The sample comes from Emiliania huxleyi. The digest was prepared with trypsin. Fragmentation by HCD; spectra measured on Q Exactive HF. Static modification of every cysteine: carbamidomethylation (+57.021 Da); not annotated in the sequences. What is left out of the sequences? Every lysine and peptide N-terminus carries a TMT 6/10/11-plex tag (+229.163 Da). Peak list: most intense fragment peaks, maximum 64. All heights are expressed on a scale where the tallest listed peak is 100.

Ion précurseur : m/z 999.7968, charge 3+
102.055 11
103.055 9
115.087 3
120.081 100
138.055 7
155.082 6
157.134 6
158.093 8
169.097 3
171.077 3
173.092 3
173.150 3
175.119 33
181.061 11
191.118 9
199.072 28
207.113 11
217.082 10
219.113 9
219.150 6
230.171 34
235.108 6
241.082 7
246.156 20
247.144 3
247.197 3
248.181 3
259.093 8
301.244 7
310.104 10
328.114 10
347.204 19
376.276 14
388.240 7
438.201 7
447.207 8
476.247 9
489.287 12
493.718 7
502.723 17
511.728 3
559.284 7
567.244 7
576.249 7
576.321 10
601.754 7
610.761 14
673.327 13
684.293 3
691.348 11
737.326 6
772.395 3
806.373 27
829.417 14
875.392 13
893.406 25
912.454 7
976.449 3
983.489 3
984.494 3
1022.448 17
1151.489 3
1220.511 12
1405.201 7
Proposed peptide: GTTSDDSEESFAIVFAAM[+15.9949]GVNM[+15.9949]ETAR
Certainty: high, 99%
Chemical formula: C122[13C]4H198N31[15N]O48S2 | Error: +3.4 ppm | Share of listed intensity explained: 76% | Cleavages seen: 14 of 25 | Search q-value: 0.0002 | Neutral mass: 2996.369 Da | Order not fixed by the main ion series: G1-T2, S10-M18, G19-V20, N21-M22
Annotation:
  175.119 y1
  246.156 y2
  347.204 y3
  476.247 y4
  737.326 y6
  447.207 y8²⁺
  388.240 b2
  489.287 b3
  576.321 b4
  691.348 b5
  806.373 b6
  893.406 b7
  1022.448 b8
  1151.489 b9
  158.093 y1-NH3
  559.284 y5-CH4SO
  673.327 y6-CH4SO
  772.395 y7-CH4SO
  829.417 y8-CH4SO
  438.201 y8-H2O²⁺
  976.449 y9-CH4SO
  511.728 y9-H2O²⁺
  875.392 b7-H2O
  1220.511 b10-H2O
  155.082 internal TA-H2O
  173.092 internal TA
  191.118 internal FA-CO
  199.072 internal SE-H2O
  207.113 internal SF-CO
  217.082 internal SE
  219.113 internal FA
  219.150 internal VF-CO
  235.108 internal SF
  241.082 internal EE-H2O
  247.144 internal VF
  259.093 internal EE
  102.055 immonium E
  120.081 immonium F
  230.171 intact tag